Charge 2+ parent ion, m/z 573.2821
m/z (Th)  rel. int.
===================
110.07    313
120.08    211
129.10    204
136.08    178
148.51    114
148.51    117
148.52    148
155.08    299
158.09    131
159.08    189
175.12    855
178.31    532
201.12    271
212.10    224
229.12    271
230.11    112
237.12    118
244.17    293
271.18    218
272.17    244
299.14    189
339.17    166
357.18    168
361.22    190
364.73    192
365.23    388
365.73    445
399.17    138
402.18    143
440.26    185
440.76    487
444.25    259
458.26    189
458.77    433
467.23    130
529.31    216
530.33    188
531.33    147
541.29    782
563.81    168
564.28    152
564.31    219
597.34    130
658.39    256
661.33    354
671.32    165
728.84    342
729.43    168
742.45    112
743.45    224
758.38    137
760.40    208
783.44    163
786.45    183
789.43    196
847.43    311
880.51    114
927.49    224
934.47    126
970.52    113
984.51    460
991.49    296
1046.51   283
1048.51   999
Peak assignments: 175.12 [y1 +R], 272.17 [y2 +P], 661.33 [y5 +EM[Oxidation]L], 760.40 [y6 +V], 847.43 [y7 +S], 934.47 [y8 +S], 991.49 [y9 +G], 1048.51 [y10 +G], 155.08 [b2 +PG], 212.10 [b3 +G], 299.14 [b4 +S], 158.09 [y1-NH3], 597.34 [y5-CH4SO], 783.44 [y7-CH4SO], 927.49 [y9-CH4SO], 984.51 [y10-CH4SO], 467.23 [b6-H2O], 541.29 [parent-CH4SO 2+], 564.28 [parent-H2O 2+]
Proposed sequence: PGGSSVEM[Oxidation]LPR
Estimated confidence: 90%
Mods: oxidation on M8
Theoretical neutral mass: 1144.5547 Da
Precursor error: -4.4 ppm
Cleavages seen: 8 of 10
Protein match: Protocadherin gamma-C3 (PCDHGC3, Q9UN70)
Position in protein: 572-582
Neutral mass: 1144.550 Da
Residues whose order the peaks leave open: E7-L9

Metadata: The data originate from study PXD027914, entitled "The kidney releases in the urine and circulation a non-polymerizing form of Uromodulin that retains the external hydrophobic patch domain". The specimen is from Homo sapiens. Sample details: method: Orbitrap Fusion Lumos, trypsin digest, EThcD. Digest: trypsin. The data were collected using HCD fragmentation.